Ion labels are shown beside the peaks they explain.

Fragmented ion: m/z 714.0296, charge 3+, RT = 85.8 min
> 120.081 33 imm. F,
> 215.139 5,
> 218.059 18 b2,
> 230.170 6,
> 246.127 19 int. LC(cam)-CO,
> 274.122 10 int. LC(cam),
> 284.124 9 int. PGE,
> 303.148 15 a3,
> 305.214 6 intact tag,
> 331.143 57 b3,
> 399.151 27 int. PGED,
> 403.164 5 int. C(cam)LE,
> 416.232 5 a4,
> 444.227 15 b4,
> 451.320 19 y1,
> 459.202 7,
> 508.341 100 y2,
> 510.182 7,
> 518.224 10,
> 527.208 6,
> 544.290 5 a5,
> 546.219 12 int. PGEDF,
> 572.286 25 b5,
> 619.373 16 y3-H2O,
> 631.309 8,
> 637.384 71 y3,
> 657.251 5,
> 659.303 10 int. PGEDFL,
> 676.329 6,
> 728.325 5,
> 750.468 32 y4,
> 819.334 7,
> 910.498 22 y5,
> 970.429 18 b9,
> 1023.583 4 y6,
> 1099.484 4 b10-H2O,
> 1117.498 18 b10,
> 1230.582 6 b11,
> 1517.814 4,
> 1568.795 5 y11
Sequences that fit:
#1 C(cam)GIIQPGEDFLC(cam)LEGK(tmtpro) (near certain)
Modifications: carbamidomethylation on C1, carbamidomethylation on C12 and a TMTpro tag on K16
Calculated mass: 2139.0665 Da
Explained intensity: 89%
Protein match: Plasma membrane calcium-transporting ATPase 3 (Atp2b3, Q64568)
Observed mass: 2139.067 Da

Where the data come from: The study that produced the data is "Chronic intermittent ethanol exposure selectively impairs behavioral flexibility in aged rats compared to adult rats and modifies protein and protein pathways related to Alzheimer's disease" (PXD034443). The material is from Rattus norvegicus. Protease for the digest: trypsin. What were the spectra measured on? Q Exactive HF.